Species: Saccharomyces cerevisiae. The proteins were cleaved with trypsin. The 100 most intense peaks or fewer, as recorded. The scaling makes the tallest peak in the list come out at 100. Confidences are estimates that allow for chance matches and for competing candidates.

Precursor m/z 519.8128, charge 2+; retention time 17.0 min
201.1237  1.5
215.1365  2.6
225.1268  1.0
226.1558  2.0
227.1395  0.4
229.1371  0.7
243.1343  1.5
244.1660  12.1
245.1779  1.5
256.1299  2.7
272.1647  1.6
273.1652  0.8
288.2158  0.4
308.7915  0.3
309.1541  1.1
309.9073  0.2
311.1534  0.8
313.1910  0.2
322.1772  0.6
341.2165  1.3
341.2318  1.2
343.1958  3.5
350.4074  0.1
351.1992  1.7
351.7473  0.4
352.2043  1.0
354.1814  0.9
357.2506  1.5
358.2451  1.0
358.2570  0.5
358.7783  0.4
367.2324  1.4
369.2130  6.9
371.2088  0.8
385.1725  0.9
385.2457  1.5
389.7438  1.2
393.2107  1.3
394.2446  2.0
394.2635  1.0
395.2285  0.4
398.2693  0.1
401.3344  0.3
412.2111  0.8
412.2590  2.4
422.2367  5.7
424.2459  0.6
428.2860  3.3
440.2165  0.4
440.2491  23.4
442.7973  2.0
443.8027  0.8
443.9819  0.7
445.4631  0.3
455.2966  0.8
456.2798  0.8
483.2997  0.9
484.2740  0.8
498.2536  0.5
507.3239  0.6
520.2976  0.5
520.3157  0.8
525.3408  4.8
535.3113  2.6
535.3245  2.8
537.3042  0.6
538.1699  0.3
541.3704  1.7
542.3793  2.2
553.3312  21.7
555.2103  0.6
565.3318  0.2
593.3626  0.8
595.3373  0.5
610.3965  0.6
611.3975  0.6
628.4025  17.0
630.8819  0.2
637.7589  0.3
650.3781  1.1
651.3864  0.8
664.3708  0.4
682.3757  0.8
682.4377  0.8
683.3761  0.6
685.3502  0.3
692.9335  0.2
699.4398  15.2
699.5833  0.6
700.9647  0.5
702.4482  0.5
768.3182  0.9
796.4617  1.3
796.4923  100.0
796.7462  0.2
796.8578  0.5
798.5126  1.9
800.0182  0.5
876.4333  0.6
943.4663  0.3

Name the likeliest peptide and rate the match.
ELPASIAIPK
Confidence in the match: 99%

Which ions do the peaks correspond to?
244.17 y2
357.25 y3
428.29 y4
541.37 y5
628.40 y6
699.44 y7
796.49 y8
455.30 y9^2
243.13 b2
498.25 b5
682.38 b7
226.16 y2-18
227.14 y2-17
610.40 y6-18
341.22 y7-18^2
389.74 y8-18^2
322.18 b3-18
393.21 b4-18
664.37 b7-18
215.14 a2
201.12 int SI
256.13 int PAS
343.20 int ASIA
369.21 int LPAS
385.25 int SIAI
440.25 int PASIA
553.33 int PASIAI
358.26 y3 M+1
683.38 b7 M+1

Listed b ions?
b2, b5 and b7.

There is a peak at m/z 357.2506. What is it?
What appears at m/z 357.2506 is y3, namely the last 3 residues (IPK), charge 1+.

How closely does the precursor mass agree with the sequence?
We calculate m/z 519.8133, so the error is -1.0 ppm.